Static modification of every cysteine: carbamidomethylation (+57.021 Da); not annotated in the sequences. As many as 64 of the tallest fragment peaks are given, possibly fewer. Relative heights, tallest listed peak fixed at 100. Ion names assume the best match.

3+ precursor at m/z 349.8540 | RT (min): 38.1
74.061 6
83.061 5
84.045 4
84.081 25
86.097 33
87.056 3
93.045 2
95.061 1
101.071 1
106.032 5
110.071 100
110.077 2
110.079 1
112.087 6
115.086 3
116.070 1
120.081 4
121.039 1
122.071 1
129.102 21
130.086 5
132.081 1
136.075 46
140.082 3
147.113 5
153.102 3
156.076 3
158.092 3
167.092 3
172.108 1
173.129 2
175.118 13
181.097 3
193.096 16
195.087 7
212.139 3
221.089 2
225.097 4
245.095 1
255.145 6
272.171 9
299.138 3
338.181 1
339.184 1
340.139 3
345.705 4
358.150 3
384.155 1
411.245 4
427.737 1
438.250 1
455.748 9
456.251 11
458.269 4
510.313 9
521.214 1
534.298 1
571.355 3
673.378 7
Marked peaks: y_1 +R = 175.118 | y_2 +P = 272.171 | y_5(2+) +YVR = 345.705 | y_7(2+) +GY = 455.748 | b_2 +HG = 195.087 | b_3 +Y = 358.150 | b_4 +Y = 521.214 | y_1-NH3 = 158.092 | y_2-NH3 = 255.145 | y_3-NH3 = 411.245 | y_4-NH3 = 510.313 | y_5-NH3 = 673.378 | b_3-H2O = 340.139 | a_2 = 167.092 | int(GY-CO) = 193.096 | int(GY) = 221.089 | int(GYY) = 384.155 | H immonium = 110.071 | R-NH3 immonium = 112.087 | Y immonium = 136.075 | y_7(2+) isotope = 456.251
Sequence: HGYYVRPR
Confidence: confident, 99%
Error: -0.8 ppm
Source protein: Heat shock protein beta-2 (Hspb2, Q99PR8)
Position in protein: 45-52
Taxon: Mus musculus
Measured neutral mass: 1046.540 Da
Cleavage: one end was not made by the enzyme
Residues the ladder does not order: V5-R6

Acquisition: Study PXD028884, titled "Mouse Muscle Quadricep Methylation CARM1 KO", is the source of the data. Sample: Mus musculus. Experimental condition: material: quadriceps muscle; genotype: CARM1 muscle knockout; extract: monomethyl arginine immunoaffinity enrichment. Digestion enzyme: trypsin. Spectra were acquired by HCD fragmentation; the instrument was Q Exactive HF.